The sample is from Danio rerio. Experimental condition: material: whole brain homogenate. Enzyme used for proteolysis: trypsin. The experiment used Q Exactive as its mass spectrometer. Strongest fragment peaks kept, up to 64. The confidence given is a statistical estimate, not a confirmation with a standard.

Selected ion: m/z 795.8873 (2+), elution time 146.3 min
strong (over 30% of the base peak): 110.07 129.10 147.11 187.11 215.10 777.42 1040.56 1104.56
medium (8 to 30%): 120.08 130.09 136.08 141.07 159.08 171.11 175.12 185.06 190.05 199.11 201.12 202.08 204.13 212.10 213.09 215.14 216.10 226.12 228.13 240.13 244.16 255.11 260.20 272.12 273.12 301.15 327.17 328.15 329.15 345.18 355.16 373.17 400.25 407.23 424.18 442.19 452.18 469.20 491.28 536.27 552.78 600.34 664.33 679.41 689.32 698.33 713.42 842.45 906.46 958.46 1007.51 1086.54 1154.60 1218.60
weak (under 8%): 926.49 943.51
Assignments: y1 at 147.11, y2 at 260.20, y3 at 407.23, y4 at 536.27, y5 at 664.33, y6 at 777.42, y7 at 906.46, y8 at 1007.51, y9 at 1104.56, y9++ at 552.78, y10 at 1218.60, b2 at 215.10, b3 at 272.12, b4 at 373.17, y1-H2O at 129.10, y1-NH3 at 130.09, y5-CH4SO at 600.34, y6-CH4SO at 713.42, y8-CH4SO at 943.51, y9-CH4SO at 1040.56, y9-H2O at 1086.54, y10-CH4SO at 1154.60, b4-H2O at 355.16, b5-H2O at 469.20, a2 at 187.11, a4 at 345.18, int GT-H2O at 141.07, int GT at 159.08, int PT-CO at 171.11, int PT at 199.11, int NP at 212.10, int TN at 216.10, int GTN-H2O at 255.11, int GTN at 273.12, int PTE at 328.15, int NPTE at 442.19, int PTELQE at 698.33
Putative IDs:
1. DVGTNPTELQEM[Oxidation]LK	99%
PTMs: oxidation on M12
Chemical formula: C66H111N17O26S
Monoisotopic mass: 1589.7607 Da
Error: -0.4 ppm
Intensity explained: 69%
Bonds covered: 12 of 13
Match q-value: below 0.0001
Protein: MAGUK p55 subfamily member 6b isoform X1 (pals2b, A0A8M2BHB1)
Protein's organism: Danio rerio
Neutral mass: 1589.760 Da
Order not shown by the fragments: D1-V2